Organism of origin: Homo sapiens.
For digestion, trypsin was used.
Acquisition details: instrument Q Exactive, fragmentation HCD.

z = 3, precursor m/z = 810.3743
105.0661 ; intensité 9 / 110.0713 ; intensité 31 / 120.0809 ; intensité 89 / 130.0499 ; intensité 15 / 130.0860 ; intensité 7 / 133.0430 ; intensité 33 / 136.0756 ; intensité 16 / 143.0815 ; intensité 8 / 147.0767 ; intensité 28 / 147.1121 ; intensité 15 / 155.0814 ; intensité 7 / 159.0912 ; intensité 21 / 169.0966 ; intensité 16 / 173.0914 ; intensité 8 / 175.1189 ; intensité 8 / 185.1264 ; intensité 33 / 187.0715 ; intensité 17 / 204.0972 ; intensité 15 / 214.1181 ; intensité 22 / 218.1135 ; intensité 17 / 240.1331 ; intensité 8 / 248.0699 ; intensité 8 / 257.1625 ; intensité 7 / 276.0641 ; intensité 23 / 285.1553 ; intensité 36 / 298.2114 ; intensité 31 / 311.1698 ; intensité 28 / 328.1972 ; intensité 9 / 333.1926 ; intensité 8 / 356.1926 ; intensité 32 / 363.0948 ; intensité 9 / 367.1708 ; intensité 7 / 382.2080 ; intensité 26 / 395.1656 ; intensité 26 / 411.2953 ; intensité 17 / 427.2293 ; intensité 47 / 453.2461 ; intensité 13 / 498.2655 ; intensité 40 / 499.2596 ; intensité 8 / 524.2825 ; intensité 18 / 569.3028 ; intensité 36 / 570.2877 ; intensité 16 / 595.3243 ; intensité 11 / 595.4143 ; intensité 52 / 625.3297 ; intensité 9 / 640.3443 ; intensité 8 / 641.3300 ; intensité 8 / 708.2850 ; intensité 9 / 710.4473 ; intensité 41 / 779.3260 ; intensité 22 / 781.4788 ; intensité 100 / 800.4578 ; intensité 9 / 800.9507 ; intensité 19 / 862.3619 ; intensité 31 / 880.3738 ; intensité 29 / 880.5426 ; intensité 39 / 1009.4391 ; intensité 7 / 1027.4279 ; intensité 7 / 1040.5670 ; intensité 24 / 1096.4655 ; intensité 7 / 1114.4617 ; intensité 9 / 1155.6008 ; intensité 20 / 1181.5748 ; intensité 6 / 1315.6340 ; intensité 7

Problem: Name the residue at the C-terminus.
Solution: R, arginine.

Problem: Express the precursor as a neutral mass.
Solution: A neutral mass of 2428.101 Da follows from (m/z − 1.00728) × 3.

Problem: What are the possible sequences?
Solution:
  DAAHPSEATFSC(+57.02)DC(+57.02)VADALILR(+10.01), probability 99%

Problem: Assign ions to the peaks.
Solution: 110.0713 (imm. H), 120.0809 (imm. F), 133.0430 (imm. C(cam)), 143.0815 (internal AA), 155.0814 (internal AT-H2O), 173.0914 (internal AT), 185.1264 (y1), 187.0715 (b2), 248.0699 (internal SC(+57.02)), 276.0641 (internal C(+57.02)D), 298.2114 (y2), 363.0948 (internal SC(+57.02)D), 367.1708 (a4), 395.1656 (b4), 411.2953 (y3), 569.3028 (y10-H2O++), 595.4143 (y5), 708.2850 (b7), 710.4473 (y6), 779.3260 (b8), 781.4788 (y7), 862.3619 (b9-H2O), 880.3738 (b9), 880.5426 (y8), 1009.4391 (b10-H2O), 1027.4279 (b10), 1040.5670 (y9), 1096.4655 (b11-H2O), 1114.4617 (b11), 1155.6008 (y10), 1315.6340 (y11)

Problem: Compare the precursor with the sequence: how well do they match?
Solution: From the calculated m/z, 810.3748, an error of -0.7 ppm follows.